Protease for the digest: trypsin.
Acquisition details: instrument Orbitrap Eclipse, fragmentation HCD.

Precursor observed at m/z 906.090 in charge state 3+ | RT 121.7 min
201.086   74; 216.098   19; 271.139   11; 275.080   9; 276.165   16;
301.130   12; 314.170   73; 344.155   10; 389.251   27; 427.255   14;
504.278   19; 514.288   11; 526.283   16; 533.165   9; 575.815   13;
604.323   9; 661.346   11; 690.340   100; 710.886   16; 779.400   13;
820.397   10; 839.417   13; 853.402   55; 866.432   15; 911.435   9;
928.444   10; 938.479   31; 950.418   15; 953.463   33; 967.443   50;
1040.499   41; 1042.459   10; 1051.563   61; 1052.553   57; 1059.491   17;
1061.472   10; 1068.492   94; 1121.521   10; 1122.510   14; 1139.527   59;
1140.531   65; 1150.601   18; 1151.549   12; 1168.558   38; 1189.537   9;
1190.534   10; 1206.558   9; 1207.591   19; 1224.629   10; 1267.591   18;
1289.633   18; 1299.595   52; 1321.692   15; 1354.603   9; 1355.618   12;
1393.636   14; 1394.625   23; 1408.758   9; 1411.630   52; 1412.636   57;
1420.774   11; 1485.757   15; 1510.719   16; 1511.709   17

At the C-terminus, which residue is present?
The residue is arginine (R).

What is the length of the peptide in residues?
The peptide has 24 residues.

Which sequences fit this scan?
AEILSNWNMFVGSQATNYGEDLTR [0.99]

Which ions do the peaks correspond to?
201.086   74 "b2"; 216.098   19 "int SQ"; 271.139   11 "unassigned"; 275.080   9 "unassigned"; 276.165   16 "y2";
301.130   12 "int NW"; 314.170   73 "b3"; 344.155   10 "int GSQA"; 389.251   27 "y3"; 427.255   14 "b4";
504.278   19 "y4"; 514.288   11 "b5"; 526.283   16 "unassigned"; 533.165   9 "unassigned"; 575.815   13 "unassigned";
604.323   9 "unassigned"; 661.346   11 "unassigned"; 690.340   100 "y6"; 710.886   16 "unassigned"; 779.400   13 "unassigned";
820.397   10 "y15-H2O 2+"; 839.417   13 "unassigned"; 853.402   55 "y7"; 866.432   15 "unassigned"; 911.435   9 "unassigned";
928.444   10 "b8"; 938.479   31 "unassigned"; 950.418   15 "y8-NH3"; 953.463   33 "unassigned"; 967.443   50 "y8";
1040.499   41 "unassigned"; 1042.459   10 "b9-NH3"; 1051.563   61 "unassigned"; 1052.553   57 "unassigned"; 1059.491   17 "b9";
1061.472   10 "unassigned"; 1068.492   94 "y9"; 1121.521   10 "y10-H2O"; 1122.510   14 "y10-NH3"; 1139.527   59 "y10";
1140.531   65 "y10 iso1"; 1150.601   18 "unassigned"; 1151.549   12 "unassigned"; 1168.558   38 "unassigned"; 1189.537   9 "b10-NH3";
1190.534   10 "b10-NH3 iso1"; 1206.558   9 "b10"; 1207.591   19 "unassigned"; 1224.629   10 "unassigned"; 1267.591   18 "y11";
1289.633   18 "unassigned"; 1299.595   52 "unassigned"; 1321.692   15 "unassigned"; 1354.603   9 "y12"; 1355.618   12 "y12 iso1";
1393.636   14 "y13-H2O"; 1394.625   23 "y13-NH3"; 1408.758   9 "unassigned"; 1411.630   52 "y13"; 1412.636   57 "y13 iso1";
1420.774   11 "unassigned"; 1485.757   15 "unassigned"; 1510.719   16 "y14"; 1511.709   17 "unassigned"

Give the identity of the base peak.
The ion at m/z 690.340 is y6, corresponding to the last 6 residues (GEDLTR), charge 1+.

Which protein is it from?
Reticulocalbin-3 (A0A8C2LGE9), residues 300 to 323; it is shared, with other genes numbering 1.

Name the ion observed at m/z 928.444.
m/z 928.444 is due to b8, that is, the first 8 residues (AEILSNWN), charge 1+.